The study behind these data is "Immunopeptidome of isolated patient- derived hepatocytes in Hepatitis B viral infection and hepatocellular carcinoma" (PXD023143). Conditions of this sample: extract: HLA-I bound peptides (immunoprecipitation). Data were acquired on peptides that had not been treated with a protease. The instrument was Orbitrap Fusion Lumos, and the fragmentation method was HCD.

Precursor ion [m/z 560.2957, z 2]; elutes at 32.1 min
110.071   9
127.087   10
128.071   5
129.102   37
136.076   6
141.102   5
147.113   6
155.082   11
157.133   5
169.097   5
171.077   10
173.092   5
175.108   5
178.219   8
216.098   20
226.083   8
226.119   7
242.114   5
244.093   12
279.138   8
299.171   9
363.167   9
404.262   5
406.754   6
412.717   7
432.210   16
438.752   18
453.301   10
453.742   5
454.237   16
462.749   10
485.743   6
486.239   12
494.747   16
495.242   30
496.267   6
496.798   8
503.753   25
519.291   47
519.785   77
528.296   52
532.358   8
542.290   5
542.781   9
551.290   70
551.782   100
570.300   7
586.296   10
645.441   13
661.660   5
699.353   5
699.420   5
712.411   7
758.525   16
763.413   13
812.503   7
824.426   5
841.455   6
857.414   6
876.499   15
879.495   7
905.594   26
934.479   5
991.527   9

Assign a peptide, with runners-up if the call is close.
QDLARKEM(ox)L, confident

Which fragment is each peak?
- y2, 279.138
- y6, 763.413
- y7, 876.499
- y7^2+, 438.752
- y8, 991.527
- y8^2+, 496.267
- b2, 244.093
- b6, 712.411
- b7, 841.455
- b8^2+, 494.747
- y6-64, 699.420
- y7-64, 812.503
- y7-64^2+, 406.754
- b2-18, 226.083
- b7-17, 824.426
- b7-17^2+, 412.717
- b8-18^2+, 485.743
- b8-17^2+, 486.239
- a2, 216.098
- precursor-64^2+, 528.296
- precursor-18^2+, 551.290
- precursor-17^2+, 551.782

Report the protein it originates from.
Uncharacterized protein KIAA2013 (KIAA2013, Q8IYS2), residues 312 to 320.

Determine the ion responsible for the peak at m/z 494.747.
The peak at m/z 494.747 comes from b8^2+, that is, the first 8 residues (QDLARKEM), charge 2+.

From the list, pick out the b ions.
b2, b6, b7 and b8.

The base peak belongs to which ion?
The ion at m/z 551.782 is precursor-17^2+, corresponding to the whole peptide after loss of ammonia.